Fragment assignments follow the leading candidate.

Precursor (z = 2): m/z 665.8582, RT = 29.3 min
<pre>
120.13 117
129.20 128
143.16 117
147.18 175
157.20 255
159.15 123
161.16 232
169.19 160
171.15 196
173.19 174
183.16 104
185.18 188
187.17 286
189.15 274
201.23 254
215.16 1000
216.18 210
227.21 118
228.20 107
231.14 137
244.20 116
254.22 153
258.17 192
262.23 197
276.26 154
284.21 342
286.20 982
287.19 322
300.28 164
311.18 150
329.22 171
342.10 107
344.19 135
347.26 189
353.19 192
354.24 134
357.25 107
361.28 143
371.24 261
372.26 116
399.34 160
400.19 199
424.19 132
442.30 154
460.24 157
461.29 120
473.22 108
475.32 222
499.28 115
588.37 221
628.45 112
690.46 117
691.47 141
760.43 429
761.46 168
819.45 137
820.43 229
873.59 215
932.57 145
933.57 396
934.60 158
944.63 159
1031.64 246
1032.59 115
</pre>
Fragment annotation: 147.18 (y1), 276.26 (y2), 347.26 (y3), 460.24 (y4), 690.46 (y6), 819.45 (y7), 932.57 (y8), 215.16 (b2), 286.20 (b3), 399.34 (b4), 129.20 (y1-H2O), 329.22 (y3-H2O), 442.30 (y4-H2O), 187.17 (a2), 371.24 (a4), 258.17 (a3 or y2-H2O)
Proposed sequence: VDAIIETELAEK (0.99)
Mods: none
Monoisotopic mass: 1329.7028 Da
Explained intensity: 34%
Cleavages seen: 9 of 11
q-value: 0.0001
Protein: Protein disulfide-isomerase (LOC551435, A0A7M7SQD3)
Residues: 83-94
Taxon: Apis mellifera
Observed mass: 1329.702 Da

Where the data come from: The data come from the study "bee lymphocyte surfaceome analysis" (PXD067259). This one is from Apis mellifera. Sample conditions: material: hemocytes; extract: cell-surface tryptic shaving peptides. Digestion of the proteins employed trypsin. These are HCD spectra acquired on Orbitrap Exploris 240. Fragment tolerance: 0.5 m/z.